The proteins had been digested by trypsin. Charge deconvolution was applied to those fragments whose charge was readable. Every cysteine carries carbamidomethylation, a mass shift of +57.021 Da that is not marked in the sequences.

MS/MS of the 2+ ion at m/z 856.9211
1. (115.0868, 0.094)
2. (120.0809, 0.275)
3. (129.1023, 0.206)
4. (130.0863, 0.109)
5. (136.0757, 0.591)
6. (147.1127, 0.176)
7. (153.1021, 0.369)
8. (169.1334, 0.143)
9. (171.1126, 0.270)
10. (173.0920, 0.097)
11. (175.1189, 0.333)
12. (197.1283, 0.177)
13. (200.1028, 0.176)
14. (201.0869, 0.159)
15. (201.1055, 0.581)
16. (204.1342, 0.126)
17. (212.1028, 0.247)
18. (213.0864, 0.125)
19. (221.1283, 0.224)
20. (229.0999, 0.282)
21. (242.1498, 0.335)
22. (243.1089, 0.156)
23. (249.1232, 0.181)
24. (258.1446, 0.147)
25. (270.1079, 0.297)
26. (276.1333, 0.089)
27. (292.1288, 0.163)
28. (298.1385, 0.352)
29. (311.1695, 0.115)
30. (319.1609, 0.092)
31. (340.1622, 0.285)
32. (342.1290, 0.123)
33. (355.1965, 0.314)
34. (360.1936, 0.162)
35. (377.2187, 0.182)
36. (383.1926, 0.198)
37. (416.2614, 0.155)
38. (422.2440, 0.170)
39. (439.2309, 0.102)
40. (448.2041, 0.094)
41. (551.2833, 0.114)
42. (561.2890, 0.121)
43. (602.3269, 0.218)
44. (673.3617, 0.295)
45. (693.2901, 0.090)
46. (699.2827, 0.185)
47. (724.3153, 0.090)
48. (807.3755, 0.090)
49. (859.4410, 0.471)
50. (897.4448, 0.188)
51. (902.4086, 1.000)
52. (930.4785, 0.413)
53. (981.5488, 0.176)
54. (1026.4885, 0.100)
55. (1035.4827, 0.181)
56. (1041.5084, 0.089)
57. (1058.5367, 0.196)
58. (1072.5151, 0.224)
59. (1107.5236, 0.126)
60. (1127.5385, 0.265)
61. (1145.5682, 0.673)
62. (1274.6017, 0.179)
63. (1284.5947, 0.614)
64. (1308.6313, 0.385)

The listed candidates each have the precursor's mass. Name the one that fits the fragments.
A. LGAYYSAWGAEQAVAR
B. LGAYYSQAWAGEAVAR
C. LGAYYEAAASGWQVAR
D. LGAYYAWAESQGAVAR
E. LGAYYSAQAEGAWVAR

Final answer: B, LGAYYSQAWAGEAVAR.

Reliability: 99%
Peak annotations:
  175.1189 y1
  416.2614 y4
  602.3269 y6
  673.3617 y7
  859.4410 y8
  930.4785 y9
  1058.5367 y10
  1145.5682 y11
  1308.6313 y12
  171.1126 b2
  242.1498 b3
  1041.5084 y10-NH3
  153.1021 b2-H2O
  292.1288 internal-GAY
  136.0757 immonium Y